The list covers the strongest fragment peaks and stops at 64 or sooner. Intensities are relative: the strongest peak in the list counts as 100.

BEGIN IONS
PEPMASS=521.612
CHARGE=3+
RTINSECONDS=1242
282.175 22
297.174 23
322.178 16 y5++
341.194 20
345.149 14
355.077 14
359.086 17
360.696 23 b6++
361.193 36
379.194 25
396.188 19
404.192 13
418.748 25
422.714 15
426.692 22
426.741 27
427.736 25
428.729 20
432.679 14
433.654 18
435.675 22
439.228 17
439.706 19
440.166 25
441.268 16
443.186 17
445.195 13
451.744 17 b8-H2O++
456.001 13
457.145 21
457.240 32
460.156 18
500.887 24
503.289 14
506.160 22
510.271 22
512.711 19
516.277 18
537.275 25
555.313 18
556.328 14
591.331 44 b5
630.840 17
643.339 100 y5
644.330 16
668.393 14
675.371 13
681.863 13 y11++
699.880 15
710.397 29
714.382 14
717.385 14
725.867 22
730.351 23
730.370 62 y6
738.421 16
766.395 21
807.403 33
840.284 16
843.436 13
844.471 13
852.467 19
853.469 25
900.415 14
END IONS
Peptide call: LSRPHELSPELER (probable)
Calculated monoisotopic mass: 1561.8213 Da
Share of listed intensity explained: 20%
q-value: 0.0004
Protein match: Oligoendopeptidase F (CCNA_03422, A0A0H3CEW3)
Position in protein: 151-163
Neutral mass: 1561.814 Da

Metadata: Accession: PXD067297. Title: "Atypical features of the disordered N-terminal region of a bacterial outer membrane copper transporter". The sample derives from Caulobacter vibrioides NA1000. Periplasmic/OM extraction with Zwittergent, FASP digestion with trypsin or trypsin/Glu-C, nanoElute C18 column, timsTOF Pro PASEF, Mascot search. Experimental condition: strain: NA1000; medium: PYE. Proteins were cut into peptides with trypsin. MS used: timsTOF Pro.